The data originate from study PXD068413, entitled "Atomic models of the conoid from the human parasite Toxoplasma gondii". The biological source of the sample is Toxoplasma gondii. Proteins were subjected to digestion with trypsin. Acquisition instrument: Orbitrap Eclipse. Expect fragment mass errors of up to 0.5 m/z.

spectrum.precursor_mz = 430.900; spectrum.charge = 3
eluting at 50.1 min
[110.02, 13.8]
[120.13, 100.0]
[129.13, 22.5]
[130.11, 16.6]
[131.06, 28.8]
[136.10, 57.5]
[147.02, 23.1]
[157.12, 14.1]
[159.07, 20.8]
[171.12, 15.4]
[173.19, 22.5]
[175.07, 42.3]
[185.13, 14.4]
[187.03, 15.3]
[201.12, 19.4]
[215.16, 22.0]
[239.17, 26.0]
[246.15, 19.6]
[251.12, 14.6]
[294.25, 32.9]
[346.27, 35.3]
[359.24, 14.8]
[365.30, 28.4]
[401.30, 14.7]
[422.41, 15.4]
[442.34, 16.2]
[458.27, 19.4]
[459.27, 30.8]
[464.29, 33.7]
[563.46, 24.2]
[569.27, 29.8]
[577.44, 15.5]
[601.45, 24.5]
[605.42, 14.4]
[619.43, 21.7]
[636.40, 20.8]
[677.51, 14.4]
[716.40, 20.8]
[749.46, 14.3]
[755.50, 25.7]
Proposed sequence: SALTVAAAM[+15.9949]IGNR 90%
Modified residues: oxidation on M9
Elemental formula: C53H95N17O18S
Matched intensity: 23%
Backbone bonds with an ion: 5 of 12
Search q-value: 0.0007
Species: Toxoplasma gondii
Interpreted peaks:
m/z 175.07: y1+
m/z 346.27: y3+
m/z 459.27: y4+
m/z 677.51: y6+
m/z 159.07: b2+
m/z 157.12: y1-H2O+
m/z 464.29: b10-H2O++
m/z 131.06: a2+